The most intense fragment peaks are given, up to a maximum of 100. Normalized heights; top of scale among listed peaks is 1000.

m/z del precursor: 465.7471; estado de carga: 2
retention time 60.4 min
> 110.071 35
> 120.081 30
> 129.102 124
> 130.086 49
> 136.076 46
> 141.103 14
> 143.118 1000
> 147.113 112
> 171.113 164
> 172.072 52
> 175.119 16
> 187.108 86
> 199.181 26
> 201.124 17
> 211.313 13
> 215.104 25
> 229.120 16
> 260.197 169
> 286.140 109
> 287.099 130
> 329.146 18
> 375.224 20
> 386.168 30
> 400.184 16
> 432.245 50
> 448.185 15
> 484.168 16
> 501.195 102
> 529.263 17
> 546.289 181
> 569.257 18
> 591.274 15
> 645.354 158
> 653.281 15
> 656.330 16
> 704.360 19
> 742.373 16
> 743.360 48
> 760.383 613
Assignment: GIDVNGDIK (firm, 99%)
Chemical formula: C39H67N11O15 | Calculated monoisotopic mass: 929.4818 Da | Mass error: -2.3 ppm | Matched intensity: 89% | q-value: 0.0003 | Taxon: Saccharomyces cerevisiae | Observed mass: 929.480 Da
Annotation: 147.113 y1; 260.197 y2; 375.224 y3; 432.245 y4; 546.289 y5; 645.354 y6; 760.383 y7; 171.113 b2; 286.140 b3; 129.102 y1-H2O; 130.086 y1-NH3; 529.263 y5-NH3; 742.373 y7-H2O; 743.360 y7-NH3; 143.118 a2; 172.072 internal NG; 187.108 internal DV-CO; 201.124 internal ID-CO; 215.104 internal DV; 229.120 internal ID; 287.099 internal NGD; 329.146 internal DVN; 386.168 internal DVNG; 400.184 internal NGDI

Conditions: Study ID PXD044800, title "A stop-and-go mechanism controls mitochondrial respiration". The sample analysed here came from Saccharomyces cerevisiae. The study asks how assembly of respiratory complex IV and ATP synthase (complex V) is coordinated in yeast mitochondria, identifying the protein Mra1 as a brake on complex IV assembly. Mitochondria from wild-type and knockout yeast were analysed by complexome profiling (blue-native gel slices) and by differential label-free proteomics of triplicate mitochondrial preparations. Experimental condition: material: mitochondria. The peptides come from proteins digested with trypsin. Analysis was carried out on Orbitrap Exploris 480.